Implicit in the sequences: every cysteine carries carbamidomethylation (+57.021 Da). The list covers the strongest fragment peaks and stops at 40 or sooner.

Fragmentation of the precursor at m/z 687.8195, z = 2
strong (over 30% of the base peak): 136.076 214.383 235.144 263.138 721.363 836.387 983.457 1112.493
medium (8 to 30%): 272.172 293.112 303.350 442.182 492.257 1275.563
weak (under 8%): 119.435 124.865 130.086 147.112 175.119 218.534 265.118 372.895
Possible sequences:
1) VYEFDTQGYPR | 99%
Chemical formula: C63H87N15O20 | Calculated mass: 1373.6252 Da | Error: -0.5 ppm | Matched intensity: 74% | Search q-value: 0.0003 | Protein match: Uncharacterized protein (NAMH_0727, B9L923)
Fragment annotation: 175.119 (y1), 272.172 (y2), 492.257 (y4), 721.363 (y6), 836.387 (y7), 983.457 (y8), 1112.493 (y9), 1275.563 (y10), 263.138 (b2), 235.144 (a2), 265.118 (internal-YE-28), 293.112 (internal-YE), 136.076 (immonium Y)

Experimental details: Taxonomy: Nautilia sp. PV-1. Sample conditions: strain: PV-1; material: cells; genome: NZ_CP026530. Protease used: trypsin. For these measurements the instrument was Q Exactive HF.